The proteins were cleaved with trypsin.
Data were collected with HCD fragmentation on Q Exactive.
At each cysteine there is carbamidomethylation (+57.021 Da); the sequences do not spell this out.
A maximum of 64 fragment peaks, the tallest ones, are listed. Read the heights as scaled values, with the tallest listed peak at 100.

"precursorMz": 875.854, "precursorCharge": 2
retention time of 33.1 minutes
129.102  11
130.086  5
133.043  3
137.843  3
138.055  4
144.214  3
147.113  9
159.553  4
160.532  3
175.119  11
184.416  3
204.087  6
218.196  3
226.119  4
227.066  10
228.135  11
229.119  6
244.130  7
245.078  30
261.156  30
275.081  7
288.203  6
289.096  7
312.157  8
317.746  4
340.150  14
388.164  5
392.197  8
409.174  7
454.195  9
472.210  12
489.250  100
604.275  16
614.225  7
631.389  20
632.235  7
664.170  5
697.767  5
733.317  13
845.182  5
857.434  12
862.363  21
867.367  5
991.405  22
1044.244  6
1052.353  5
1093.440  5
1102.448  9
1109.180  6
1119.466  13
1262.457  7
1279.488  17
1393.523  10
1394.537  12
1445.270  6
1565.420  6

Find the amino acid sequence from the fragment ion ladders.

A neutral mass of 1749.693 Da follows from the precursor at m/z 875.854 with charge 2+.

The y ladder begins at 19.018 (water plus a proton) and is read from the C-terminus:
y1 147.113: +128.095 = K
y2 261.156: +114.043 = N
y3 392.197: +131.041 = M
y4 489.250: +97.053 = P
y5 604.275: +115.025 = D
y6 733.317: +129.042 = E
y7 862.363: +129.046 = E
y8 991.405: +129.042 = E
y9 1119.466: +128.061 = Q
y10 1279.488: +160.022 = C(+57.02)
From: last y ion; to: whole peptide (MH+); difference: 471.21 = an open gap

Series: b; read from: N-terminus; start: a proton (1.007):
b2 245.078: +244.071 = a gap that could be D + E, or M(+15.99) + P
b4 472.210: +227.132 = a gap that could be A + R, or L/I + N, or Q + V
b5 632.235: +160.025 = C(+57.02)
b? 1262.457: +630.222 = an open gap

From these steps alone: (244.071 Da)(227.132 Da)CQEEEDPMNK.

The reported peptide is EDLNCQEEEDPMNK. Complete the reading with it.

The gap of 244.071 is ED, calculated 244.070.
The gap of 227.132 is LN, calculated 227.127.
Calculated mass 1749.682 Da; observed 1749.693 Da.

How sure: 0.99
Peaks accounted for: y1-H2O = 129.102 | y1-NH3 = 130.086 | immonium C(cam) = 133.043 | y1 = 147.113 | b2-H2O = 227.066 | LN internal = 228.135 | DL internal = 229.119 | y2-NH3 = 244.130 | b2 = 245.078 | y2 = 261.156 | NC internal = 275.081 | CQ internal = 289.096 | b3-H2O = 340.150 | LNC internal = 388.164 | y3 = 392.197 | b4-H2O = 454.195 | b4 = 472.210 | y4 = 489.250 | y5 = 604.275 | b5-H2O = 614.225 | b5 = 632.235 | y6 = 733.317 | y7 = 862.363 | y8 = 991.405 | y9-NH3 = 1102.448 | y9 = 1119.466 | b10 = 1262.457 | y10 = 1279.488